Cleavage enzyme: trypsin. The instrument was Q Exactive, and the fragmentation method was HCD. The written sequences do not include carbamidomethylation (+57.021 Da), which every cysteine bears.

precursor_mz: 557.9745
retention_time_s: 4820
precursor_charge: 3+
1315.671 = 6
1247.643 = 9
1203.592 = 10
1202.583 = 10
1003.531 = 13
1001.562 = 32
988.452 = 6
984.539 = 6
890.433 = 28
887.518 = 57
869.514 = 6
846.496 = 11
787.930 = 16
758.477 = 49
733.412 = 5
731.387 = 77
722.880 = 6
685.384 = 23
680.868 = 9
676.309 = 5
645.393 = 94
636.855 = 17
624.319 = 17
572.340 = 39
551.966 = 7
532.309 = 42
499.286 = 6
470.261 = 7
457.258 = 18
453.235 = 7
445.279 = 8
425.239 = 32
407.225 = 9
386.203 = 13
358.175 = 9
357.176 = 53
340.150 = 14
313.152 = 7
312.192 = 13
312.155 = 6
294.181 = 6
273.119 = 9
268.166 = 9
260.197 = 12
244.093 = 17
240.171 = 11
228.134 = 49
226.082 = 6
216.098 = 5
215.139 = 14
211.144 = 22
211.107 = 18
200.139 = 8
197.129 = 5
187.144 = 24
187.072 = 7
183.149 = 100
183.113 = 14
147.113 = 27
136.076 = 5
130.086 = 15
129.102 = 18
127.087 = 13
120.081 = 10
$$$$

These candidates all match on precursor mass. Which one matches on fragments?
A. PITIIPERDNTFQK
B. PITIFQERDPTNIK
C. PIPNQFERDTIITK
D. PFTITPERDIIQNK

Candidate B.

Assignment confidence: 99%
Peak annotations: immonium F = 120.08 | y1-H2O = 129.10 | y1-NH3 = 130.09 | y1 = 147.11 | a2 = 183.15 | b2 = 211.14 | y2 = 260.20 | b3-H2O = 294.18 | b3 = 312.19 | internal PTN = 313.15 | prec-H2O+++ = 551.97 | b5 = 572.34 | y10++ = 624.32 | y11++ = 680.87 | y12-NH3++ = 722.88 | y12++ = 731.39 | y13++ = 787.93 | y10 = 1247.64